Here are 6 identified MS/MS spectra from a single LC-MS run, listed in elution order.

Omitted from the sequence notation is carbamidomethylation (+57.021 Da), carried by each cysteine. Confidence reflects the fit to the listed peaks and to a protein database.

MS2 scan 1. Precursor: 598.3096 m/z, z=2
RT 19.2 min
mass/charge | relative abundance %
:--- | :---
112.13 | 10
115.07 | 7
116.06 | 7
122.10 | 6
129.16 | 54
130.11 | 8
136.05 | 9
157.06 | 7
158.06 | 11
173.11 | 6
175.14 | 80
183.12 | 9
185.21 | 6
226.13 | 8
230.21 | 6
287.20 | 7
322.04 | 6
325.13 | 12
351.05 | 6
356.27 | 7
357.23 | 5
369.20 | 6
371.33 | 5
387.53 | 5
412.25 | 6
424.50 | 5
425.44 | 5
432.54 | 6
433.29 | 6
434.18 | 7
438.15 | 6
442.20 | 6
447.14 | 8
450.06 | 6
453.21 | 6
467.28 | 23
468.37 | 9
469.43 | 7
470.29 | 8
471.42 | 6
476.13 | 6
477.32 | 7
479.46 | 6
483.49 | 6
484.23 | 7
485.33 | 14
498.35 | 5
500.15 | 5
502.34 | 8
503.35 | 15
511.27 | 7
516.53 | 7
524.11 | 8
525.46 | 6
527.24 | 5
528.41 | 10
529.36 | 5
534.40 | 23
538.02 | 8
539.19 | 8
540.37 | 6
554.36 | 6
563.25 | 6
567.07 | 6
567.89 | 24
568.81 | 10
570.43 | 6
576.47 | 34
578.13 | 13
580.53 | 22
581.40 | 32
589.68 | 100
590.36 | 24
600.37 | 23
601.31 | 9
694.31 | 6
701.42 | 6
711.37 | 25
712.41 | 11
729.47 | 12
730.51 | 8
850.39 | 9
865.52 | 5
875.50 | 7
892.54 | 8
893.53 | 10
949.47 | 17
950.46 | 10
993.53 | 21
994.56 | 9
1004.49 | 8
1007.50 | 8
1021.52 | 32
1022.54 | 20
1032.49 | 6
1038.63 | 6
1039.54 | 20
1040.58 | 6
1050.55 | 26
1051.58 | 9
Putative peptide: KTVRDEYER
Confidence in the match: 99%
Other possibilities: n/a
Theoretical neutral mass: 1194.5993 Da | Cleavages seen: 7 of 8 | Neutral mass: 1194.605 Da | Residues whose order the peaks leave open: V3-R4
Ion assignments:
imm. Y: 136.05
y1-NH3: 158.06
y1: 175.14
b2: 230.21
y2-NH3: 287.20
y3: 467.28
y3 13C: 468.37
b4: 485.33
y8 2+: 534.40
p-H2O 2+: 589.68
b5: 600.37
b5 13C: 601.31
y5-NH3: 694.31
a6: 701.42
y5 or b6-H2O: 711.37
b6: 729.47
y6-NH3: 850.39
b7-NH3: 875.50
b7: 892.54
y7-NH3: 949.47
y7-NH3 13C: 950.46
a8: 993.53
b8-NH3: 1004.49
b8: 1021.52
b8 13C: 1022.54
y8-NH3: 1050.55
y8-NH3 13C: 1051.58

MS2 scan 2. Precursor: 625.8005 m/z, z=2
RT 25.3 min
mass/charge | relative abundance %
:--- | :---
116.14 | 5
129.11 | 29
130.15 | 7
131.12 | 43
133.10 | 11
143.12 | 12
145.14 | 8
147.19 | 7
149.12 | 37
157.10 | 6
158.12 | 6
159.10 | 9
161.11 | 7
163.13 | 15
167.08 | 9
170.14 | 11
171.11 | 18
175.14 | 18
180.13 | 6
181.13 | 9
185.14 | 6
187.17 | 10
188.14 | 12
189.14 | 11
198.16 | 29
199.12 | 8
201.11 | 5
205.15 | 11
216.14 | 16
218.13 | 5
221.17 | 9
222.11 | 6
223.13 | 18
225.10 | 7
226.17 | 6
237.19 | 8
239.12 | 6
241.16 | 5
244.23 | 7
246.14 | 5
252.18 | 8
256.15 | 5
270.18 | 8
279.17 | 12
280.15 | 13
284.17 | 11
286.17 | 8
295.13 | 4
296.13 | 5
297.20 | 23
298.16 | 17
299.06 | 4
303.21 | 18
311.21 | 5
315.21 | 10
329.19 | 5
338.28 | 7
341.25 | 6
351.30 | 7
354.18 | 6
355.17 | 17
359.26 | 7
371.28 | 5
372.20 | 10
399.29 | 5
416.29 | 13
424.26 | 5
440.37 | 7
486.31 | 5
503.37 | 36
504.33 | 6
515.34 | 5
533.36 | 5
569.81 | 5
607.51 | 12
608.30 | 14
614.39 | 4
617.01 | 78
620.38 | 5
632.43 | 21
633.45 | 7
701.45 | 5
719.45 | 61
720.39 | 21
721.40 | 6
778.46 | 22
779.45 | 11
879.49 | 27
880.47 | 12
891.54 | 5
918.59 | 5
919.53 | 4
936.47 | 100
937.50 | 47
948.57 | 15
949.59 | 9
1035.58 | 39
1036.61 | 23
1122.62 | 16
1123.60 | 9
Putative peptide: QSVGCSESLGAR
Confidence in the match: 99%
Other possibilities: n/a
Theoretical neutral mass: 1249.5721 Da | Cleavages seen: 11 of 11 | Neutral mass: 1249.586 Da | Residues whose order the peaks leave open: none
Ion assignments:
y1-H2O: 157.10
y1-NH3: 158.12
y1: 175.14
a2: 188.14
b2-H2O: 198.16
b2: 216.14
y2: 246.14
y3-NH3: 286.17
b3-H2O: 297.20
y3: 303.21
b3: 315.21
b4-H2O: 354.18
b4-NH3: 355.17
b4: 372.20
y4-NH3: 399.29
y4: 416.29
y8 2+: 440.37
y5-NH3: 486.31
y5: 503.37
b5-NH3: 515.34
y6-H2O: 614.39
p-H2O 2+: 617.01
y6: 632.43
y6 13C: 633.45
y7-H2O: 701.45
y7: 719.45
y7 13C: 720.39
y8: 879.49
y8 13C: 880.47
y9: 936.47
y9 13C: 937.50
b9: 948.57
b9 13C: 949.59
y10: 1035.58
y10 13C: 1036.61
y11: 1122.62
y11 13C: 1123.60

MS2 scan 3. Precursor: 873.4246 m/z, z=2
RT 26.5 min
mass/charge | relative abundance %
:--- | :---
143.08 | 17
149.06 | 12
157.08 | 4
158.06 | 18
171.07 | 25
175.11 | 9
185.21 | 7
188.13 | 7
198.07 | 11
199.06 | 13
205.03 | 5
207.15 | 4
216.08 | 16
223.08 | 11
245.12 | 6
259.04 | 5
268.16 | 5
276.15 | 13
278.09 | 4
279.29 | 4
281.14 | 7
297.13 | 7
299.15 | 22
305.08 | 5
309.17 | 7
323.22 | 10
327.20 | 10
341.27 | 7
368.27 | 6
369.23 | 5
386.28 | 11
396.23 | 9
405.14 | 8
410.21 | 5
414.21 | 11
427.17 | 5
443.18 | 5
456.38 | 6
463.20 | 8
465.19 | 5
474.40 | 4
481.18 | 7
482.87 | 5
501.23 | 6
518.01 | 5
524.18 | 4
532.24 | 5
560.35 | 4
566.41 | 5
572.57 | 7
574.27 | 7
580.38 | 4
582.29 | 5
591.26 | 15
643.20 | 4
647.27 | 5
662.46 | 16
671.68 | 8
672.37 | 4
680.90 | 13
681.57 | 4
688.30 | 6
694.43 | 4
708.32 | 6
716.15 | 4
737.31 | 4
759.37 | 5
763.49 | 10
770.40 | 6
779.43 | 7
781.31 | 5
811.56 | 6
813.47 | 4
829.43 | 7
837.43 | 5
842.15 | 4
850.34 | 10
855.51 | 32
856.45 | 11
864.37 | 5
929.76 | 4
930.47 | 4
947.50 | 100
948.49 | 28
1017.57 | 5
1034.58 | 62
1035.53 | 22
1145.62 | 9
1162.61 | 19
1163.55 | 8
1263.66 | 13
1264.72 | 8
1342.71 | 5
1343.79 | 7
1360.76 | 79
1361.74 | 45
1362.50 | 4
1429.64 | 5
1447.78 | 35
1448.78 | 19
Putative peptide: GLQSPTQSPSTAGEETR
Confidence in the match: 99%
Other possibilities: n/a
Theoretical neutral mass: 1744.8228 Da | Cleavages seen: 14 of 16 | Neutral mass: 1744.835 Da | Residues whose order the peaks leave open: G1-L2, G13-E14
Ion assignments:
a2: 143.08
y1-H2O: 157.08
b2: 171.07
y1: 175.11
y2: 276.15
b3-H2O: 281.14
b3: 299.15
b4-H2O: 368.27
b4: 386.28
y3: 405.14
y9 2+: 474.40
b6-H2O: 566.41
y5-NH3: 574.27
y5: 591.26
y6: 662.46
y13 2+: 680.90
b7-H2O: 694.43
y7: 763.49
y8: 850.34
y9-NH3: 930.47
y9: 947.50
y9 13C: 948.49
y10-NH3: 1017.57
y10: 1034.58
y10 13C: 1035.53
y11-NH3: 1145.62
y11: 1162.61
y11 13C: 1163.55
y12: 1263.66
y12 13C: 1264.72
y13-H2O: 1342.71
y13: 1360.76
y13 13C: 1361.74
y14-H2O: 1429.64
y14: 1447.78
y14 13C: 1448.78

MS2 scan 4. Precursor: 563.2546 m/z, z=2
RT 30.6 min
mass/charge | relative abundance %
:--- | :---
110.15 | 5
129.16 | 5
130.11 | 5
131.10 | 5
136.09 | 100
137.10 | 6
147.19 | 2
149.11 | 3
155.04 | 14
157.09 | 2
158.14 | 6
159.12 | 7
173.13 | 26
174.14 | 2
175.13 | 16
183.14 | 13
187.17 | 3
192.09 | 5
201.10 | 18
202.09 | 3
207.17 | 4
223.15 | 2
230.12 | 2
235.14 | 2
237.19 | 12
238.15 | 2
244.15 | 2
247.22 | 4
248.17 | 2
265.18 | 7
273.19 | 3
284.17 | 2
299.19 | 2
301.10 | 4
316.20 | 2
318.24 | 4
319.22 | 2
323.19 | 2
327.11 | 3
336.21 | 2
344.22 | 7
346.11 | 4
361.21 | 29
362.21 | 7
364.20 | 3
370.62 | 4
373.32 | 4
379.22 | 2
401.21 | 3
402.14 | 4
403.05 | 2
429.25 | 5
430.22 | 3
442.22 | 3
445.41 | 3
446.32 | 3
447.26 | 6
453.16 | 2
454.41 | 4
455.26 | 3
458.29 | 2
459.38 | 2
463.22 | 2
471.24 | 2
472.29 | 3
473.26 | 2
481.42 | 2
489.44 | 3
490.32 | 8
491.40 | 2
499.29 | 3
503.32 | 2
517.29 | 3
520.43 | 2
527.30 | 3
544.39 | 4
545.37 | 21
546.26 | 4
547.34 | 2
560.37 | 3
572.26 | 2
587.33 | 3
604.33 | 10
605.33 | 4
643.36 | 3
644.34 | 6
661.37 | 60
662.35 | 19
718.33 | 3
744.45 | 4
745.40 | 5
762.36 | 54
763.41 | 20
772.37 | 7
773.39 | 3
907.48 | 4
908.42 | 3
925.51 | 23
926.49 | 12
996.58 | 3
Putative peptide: EAYTGNEWR
Confidence in the match: 99%
Other possibilities: n/a
Theoretical neutral mass: 1124.4887 Da | Cleavages seen: 7 of 8 | Neutral mass: 1124.495 Da | Residues whose order the peaks leave open: E1-A2
Ion assignments:
imm. Y: 136.09
y1-H2O: 157.09
y1-NH3: 158.14
imm. W: 159.12
a2: 173.13
y1: 175.13
b2-H2O: 183.14
b2: 201.10
a3: 336.21
y2-NH3: 344.22
b3-H2O: 346.11
y2: 361.21
y2 13C: 362.21
b3: 364.20
b4-H2O: 447.26
y3-H2O: 472.29
y3: 490.32
y3 13C: 491.40
y4: 604.33
y4 13C: 605.33
y5-H2O: 643.36
y5-NH3: 644.34
y5: 661.37
y5 13C: 662.35
y6-H2O: 744.45
y6-NH3: 745.40
y6: 762.36
y6 13C: 763.41
y7-H2O: 907.48
y7: 925.51
y7 13C: 926.49

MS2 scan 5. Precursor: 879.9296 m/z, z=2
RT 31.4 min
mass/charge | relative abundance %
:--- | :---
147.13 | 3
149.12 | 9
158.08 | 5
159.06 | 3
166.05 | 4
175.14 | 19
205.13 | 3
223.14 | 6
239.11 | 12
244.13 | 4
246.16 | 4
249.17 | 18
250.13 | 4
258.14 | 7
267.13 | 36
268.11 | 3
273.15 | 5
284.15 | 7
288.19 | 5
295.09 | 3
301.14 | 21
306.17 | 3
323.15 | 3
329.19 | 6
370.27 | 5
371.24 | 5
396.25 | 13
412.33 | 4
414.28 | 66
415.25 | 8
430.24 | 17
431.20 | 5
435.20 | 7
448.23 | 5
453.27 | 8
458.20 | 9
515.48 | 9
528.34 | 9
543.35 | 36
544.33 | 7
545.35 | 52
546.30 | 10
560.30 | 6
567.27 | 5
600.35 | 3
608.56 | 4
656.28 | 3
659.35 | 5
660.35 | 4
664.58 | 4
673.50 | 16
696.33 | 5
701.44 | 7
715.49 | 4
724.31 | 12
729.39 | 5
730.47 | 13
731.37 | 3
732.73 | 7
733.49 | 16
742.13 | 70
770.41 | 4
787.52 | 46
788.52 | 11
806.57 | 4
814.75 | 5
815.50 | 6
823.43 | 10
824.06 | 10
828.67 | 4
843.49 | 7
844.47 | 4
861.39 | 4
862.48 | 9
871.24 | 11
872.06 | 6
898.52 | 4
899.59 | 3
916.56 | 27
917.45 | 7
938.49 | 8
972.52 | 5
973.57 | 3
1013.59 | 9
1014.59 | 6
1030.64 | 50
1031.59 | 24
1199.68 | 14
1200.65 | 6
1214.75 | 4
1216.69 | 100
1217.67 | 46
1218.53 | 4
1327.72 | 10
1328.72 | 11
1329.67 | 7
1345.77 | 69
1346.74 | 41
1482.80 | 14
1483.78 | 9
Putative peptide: IYHEWNEGGKPCLR
Confidence in the match: 99%
Other possibilities: n/a
Theoretical neutral mass: 1757.8308 Da | Cleavages seen: 13 of 13 | Neutral mass: 1757.845 Da | Residues whose order the peaks leave open: none
Ion assignments:
y1: 175.14
a2: 249.17
y2: 288.19
b3-H2O: 396.25
b3: 414.28
b3 13C: 415.25
y3-H2O: 430.24
y3: 448.23
b8 2+ or a4: 515.48
y4-NH3: 528.34
b4: 543.35
b4 13C: 544.33
y4: 545.35
y4 13C: 546.30
y5: 673.50
a5: 701.44
b5: 729.39
y6: 730.47
y6 13C: 731.37
y12 2+: 742.13
y7-NH3: 770.41
y7: 787.52
y7 13C: 788.52
a6: 815.50
y13 2+: 823.43
b6: 843.49
b6 13C: 844.47
p-H2O 2+: 871.24
y8-H2O: 898.52
y8: 916.56
y8 13C: 917.45
b7: 972.52
b7 13C: 973.57
y9-NH3: 1013.59
y9-NH3 13C: 1014.59
y9: 1030.64
y9 13C: 1031.59
y10-NH3: 1199.68
y10-NH3 13C: 1200.65
b10: 1214.75
y10: 1216.69
y10 13C: 1217.67
y11-H2O: 1327.72
y11-NH3: 1328.72
y11-NH3 13C: 1329.67
y11: 1345.77
y11 13C: 1346.74
y12: 1482.80
y12 13C: 1483.78

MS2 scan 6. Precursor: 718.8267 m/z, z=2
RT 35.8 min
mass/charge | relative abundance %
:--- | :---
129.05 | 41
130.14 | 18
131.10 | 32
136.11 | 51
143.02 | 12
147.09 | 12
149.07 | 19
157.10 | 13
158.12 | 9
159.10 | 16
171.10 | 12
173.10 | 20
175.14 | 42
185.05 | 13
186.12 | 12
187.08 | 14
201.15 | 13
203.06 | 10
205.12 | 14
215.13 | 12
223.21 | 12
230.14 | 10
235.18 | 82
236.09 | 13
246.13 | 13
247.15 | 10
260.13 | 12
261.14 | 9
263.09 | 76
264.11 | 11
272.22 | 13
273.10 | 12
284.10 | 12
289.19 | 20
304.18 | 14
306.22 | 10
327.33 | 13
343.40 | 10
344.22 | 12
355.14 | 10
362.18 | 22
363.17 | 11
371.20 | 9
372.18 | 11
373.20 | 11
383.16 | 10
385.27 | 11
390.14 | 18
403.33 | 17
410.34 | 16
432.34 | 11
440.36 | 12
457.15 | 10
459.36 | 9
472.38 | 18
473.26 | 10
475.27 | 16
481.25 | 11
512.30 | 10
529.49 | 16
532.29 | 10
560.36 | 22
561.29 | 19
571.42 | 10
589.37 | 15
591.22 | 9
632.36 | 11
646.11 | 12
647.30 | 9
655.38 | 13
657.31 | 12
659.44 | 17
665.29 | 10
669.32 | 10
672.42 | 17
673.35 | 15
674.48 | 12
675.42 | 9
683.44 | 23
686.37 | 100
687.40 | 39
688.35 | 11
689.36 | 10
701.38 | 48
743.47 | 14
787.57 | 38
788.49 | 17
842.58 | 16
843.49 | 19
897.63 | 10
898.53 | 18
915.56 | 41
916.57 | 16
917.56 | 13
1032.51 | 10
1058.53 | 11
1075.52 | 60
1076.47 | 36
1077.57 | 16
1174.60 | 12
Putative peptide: DFVCQTPGEVER
Confidence in the match: 99%
Other possibilities: n/a
Theoretical neutral mass: 1435.6402 Da | Cleavages seen: 10 of 11 | Neutral mass: 1435.639 Da | Residues whose order the peaks leave open: D1-F2
Ion assignments:
y1-H2O: 157.10
y1: 175.14
a2: 235.18
b2: 263.09
y2: 304.18
b3-H2O: 344.22
b3: 362.18
y3-H2O or y7-H2O 2+: 385.27
y3: 403.33
y4: 532.29
y5: 589.37
b5-H2O: 632.36
y6-NH3: 669.32
y6: 686.37
y6 13C: 687.40
y7: 787.57
y7 13C: 788.49
y8: 915.56
y8 13C: 916.57
y9: 1075.52
y9 13C: 1076.47
y10: 1174.60

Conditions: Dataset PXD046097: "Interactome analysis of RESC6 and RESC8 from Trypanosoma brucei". The sample analysed here came from Trypanosoma brucei. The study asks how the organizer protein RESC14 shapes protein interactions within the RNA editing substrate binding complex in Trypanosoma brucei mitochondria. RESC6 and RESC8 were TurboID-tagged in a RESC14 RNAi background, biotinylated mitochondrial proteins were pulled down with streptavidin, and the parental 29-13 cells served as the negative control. Sample conditions: strain: procyclic form 29-13; material: mitochondrial extract; extract: streptavidin pulldown of biotinylated proteins; genotype: RESC8-TurboID, RESC14 RNAi. Digestion of the proteins employed trypsin. Spectra from Orbitrap Fusion Lumos, fragmentation method HCD. MS2 resolution: low (0.5 m/z tolerance).